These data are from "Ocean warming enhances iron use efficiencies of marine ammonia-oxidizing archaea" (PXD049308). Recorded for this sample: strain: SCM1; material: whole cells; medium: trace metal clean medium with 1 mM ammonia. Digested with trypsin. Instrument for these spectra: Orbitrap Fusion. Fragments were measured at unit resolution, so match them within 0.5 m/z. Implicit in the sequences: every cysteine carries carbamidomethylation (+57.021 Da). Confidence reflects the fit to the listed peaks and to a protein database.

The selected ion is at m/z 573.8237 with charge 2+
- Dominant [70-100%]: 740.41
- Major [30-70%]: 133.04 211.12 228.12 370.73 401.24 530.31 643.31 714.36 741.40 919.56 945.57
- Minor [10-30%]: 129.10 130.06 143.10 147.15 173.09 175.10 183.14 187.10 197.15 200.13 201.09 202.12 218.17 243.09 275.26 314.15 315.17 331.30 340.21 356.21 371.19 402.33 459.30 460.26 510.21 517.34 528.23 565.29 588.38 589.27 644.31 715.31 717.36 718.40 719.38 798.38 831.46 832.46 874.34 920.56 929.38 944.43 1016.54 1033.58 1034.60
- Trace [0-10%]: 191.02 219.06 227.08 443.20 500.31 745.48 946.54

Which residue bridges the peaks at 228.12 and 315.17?
Delta = 87.05; match: serine (S) (residue mass 87.03).

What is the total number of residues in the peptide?
Peptide length = 10 residues.

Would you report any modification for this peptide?
No, none to report.

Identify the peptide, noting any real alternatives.
INSSLEDLKK
Match confidence: very strong

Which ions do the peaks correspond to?
y_8 at 919.56 | b_2 at 228.12 | b_2-NH3 at 211.12 | y_8+i at 920.56 | y_7 at 832.46 | y_9 at 1033.58 | y_1-H2O at 129.10 | y_1 at 147.15 | y_9-NH3 at 1016.54 | a_2 at 200.13 | y_9+i at 1034.60 | b_3 at 315.17 | y_8^2 at 460.26 | y_9^2 at 517.34 | y_2 at 275.26 | y_6 at 745.48